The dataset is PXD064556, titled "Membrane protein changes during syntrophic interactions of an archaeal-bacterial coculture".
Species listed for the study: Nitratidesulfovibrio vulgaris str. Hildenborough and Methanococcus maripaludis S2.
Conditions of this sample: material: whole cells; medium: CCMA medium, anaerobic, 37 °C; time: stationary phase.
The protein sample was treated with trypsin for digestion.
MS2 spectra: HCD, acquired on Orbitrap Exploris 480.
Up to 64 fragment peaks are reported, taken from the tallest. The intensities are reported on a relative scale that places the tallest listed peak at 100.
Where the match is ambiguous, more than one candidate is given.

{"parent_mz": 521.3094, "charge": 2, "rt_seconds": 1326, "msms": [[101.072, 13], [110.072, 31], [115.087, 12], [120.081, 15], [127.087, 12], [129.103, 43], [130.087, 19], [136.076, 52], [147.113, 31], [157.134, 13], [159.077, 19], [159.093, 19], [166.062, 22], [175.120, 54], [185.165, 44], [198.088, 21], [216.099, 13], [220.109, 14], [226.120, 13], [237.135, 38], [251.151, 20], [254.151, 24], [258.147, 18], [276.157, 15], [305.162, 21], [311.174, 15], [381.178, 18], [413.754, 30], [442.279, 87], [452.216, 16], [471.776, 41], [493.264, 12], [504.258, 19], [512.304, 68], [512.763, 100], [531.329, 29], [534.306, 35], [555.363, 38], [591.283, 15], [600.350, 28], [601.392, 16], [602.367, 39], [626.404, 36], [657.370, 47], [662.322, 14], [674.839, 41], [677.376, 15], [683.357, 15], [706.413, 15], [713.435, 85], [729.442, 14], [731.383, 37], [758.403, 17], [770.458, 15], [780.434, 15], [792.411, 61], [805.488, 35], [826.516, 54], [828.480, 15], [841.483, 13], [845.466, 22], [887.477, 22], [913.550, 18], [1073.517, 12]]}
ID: QSLSALPAVR (prob. 99%)
Modified residues: none; Cleavages seen: 7 of 9; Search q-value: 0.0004; Source protein: DNA mismatch repair protein MutS (mutS, P61666); Taxon: Nitratidesulfovibrio vulgaris; Observed mass: 1040.604 Da; Stretches of unproven order: P7-V9
Peak annotations: 101.07: a1, 175.12: y1, 198.09: b2-H2O, 216.10: b2, 311.17: b3-H2O, 442.28: y4, 512.30: precursor-H2O++, 555.36: y5, 626.40: y6, 713.44: y7, 826.52: y8, 913.55: y9
Probable co-eluting peptide: IAAVHNAPAIASGIVR/3 at m/z 520.64, with 531.33: y5, 602.37: y6, 677.38: b7, 845.47: b9